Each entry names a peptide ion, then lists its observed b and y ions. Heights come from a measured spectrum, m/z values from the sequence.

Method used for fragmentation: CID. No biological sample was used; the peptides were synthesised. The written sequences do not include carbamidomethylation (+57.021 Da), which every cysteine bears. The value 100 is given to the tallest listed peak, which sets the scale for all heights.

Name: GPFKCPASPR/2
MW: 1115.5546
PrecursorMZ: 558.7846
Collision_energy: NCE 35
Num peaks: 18
175.119 2 y1
272.172 6 y2
302.150 15 b3
344.166 1 y6 2+
359.204 5 y3
408.213 10 y7 2+
430.241 18 y4
471.729 2 b9 2+
481.747 20 y8 2+
527.294 81 y5
530.274 11 y9 2+
590.276 17 b5
687.328 100 b6
758.365 5 b7
815.419 21 y7
845.397 5 b8
942.450 1 b9
962.488 6 y8

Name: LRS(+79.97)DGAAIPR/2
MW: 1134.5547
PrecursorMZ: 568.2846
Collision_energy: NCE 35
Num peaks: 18
175.119 12 y1
270.192 15 b2
272.172 66 y2
305.123 3 b5 2+
385.256 22 y3
437.191 15 b3
456.293 17 y4
511.743 14 y9 2+
527.330 11 y5
552.218 64 b4
584.352 100 y6
609.239 6 b5
680.276 16 b6
699.378 18 y7
751.313 16 b7
864.398 80 b8
866.377 9 y8
961.450 2 b9

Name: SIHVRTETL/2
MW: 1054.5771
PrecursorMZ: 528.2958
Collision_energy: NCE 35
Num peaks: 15
201.123 1 b2
233.150 4 y2
338.182 9 b3
362.192 3 y3
412.225 6 b7 2+
428.238 100 y7 2+
437.251 5 b4
463.240 25 y4
484.780 2 y8 2+
593.352 3 b5
619.341 11 y5
694.399 1 b6
718.409 17 y6
823.442 6 b7
855.468 10 y7

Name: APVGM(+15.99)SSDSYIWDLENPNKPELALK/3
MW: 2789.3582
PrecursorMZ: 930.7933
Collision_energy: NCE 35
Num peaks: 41
444.318 7 y4
472.222 7 b5
505.306 9 y9 2+
559.254 2 b6
562.327 15 y10 2+
626.848 4 y11 2+
646.286 2 b7
670.413 28 y6
683.390 22 y12 2+
740.904 7 y13 2+
761.313 9 b8
798.508 4 y7
833.944 15 y14 2+
848.345 4 b9
890.486 7 y15 2+
912.551 13 y8
972.017 9 y16 2+
1009.604 37 y9
1011.409 17 b10
1015.533 28 y17 2+
1060.983 4 b19 2+
1073.047 4 y18 2+
1109.510 2 b20 2+
1116.563 30 y19 2+
1123.647 15 y10
1124.493 37 b11
1160.079 22 y20 2+
1174.031 11 b21 2+
1230.573 57 b22 2+
1233.597 20 y21 2+
1252.690 11 y11
1262.107 100 y22 2+
1310.572 7 b12
1311.641 41 y23 2+
1322.634 4 b24 2+
1365.774 4 y12
1425.599 13 b13
1480.801 7 y13
1666.880 2 y14
1667.726 9 b15
1781.769 4 b16

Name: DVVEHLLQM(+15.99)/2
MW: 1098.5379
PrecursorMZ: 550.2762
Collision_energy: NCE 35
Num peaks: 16
166.053 14 y1
215.103 7 b2
294.112 40 y2
314.171 4 b3
407.196 7 y3
443.214 25 b4
467.753 3 b8 2+
492.763 3 y8 2+
520.280 4 y4
580.273 4 b5
657.339 4 y5
693.357 12 b6
786.381 10 y6
806.441 100 b7
885.450 19 y7
934.499 78 b8

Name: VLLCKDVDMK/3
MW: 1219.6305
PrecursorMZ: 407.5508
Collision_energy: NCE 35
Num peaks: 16
147.113 7 y1
213.160 18 b2
278.153 24 y2
307.688 1 b5 2+
326.244 3 b3
365.202 2 b6 2+
368.189 7 y6 2+
393.180 4 y3
448.204 7 y7 2+
472.250 27 b8 2+
486.274 2 b4
492.249 2 y4
504.746 100 y8 2+
537.770 2 b9 2+
561.288 32 y9 2+
607.276 1 y5

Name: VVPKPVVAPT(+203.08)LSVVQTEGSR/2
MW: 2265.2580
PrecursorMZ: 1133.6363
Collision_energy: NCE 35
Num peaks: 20
424.292 1 b4
521.345 8 b5
549.263 1 y5
620.413 1 b6
677.321 3 y6
719.481 2 b7
776.390 3 y7
790.519 5 b8
875.458 2 y8
921.994 4 y16 2+
962.490 3 y9
986.042 1 y17 2+
1034.568 100 y18 2+
1075.574 1 y10
1084.102 3 y19 2+
1476.754 28 y12
1547.791 20 y13
1646.859 6 y14
1745.928 1 y15
1842.981 25 y16

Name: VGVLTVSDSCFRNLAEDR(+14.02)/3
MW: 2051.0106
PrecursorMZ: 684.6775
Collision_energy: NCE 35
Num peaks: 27
256.166 5 b3
304.162 1 y2
369.250 4 b4
433.204 1 y3
444.238 1 y7 2+
470.297 5 b5
504.241 5 y4
517.773 2 y8 2+
569.366 5 b6
597.788 2 y9 2+
617.325 1 y5
641.304 11 y10 2+
656.398 1 b7
661.332 1 b12 2+
698.817 8 y11 2+
718.354 2 b13 2+
742.333 34 y12 2+
771.425 1 b8
774.896 5 b14 2+
791.868 55 y13 2+
810.414 1 b15 2+
842.391 100 y14 2+
874.935 9 b16 2+
898.933 59 y15 2+
932.449 1 b17 2+
948.468 8 y16 2+
976.978 13 y17 2+

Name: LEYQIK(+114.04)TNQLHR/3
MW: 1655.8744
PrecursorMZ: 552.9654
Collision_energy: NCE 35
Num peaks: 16
175.119 1 y1
243.134 18 b2
312.178 3 y2
384.709 4 y6 2+
406.197 2 b3
425.262 3 y3
495.766 2 b7 2+
505.778 15 y7 2+
534.256 7 b4
562.320 6 y8 2+
626.349 11 y9 2+
647.340 3 b5
667.363 2 y5
707.881 100 y10 2+
768.411 3 y6
772.402 27 y11 2+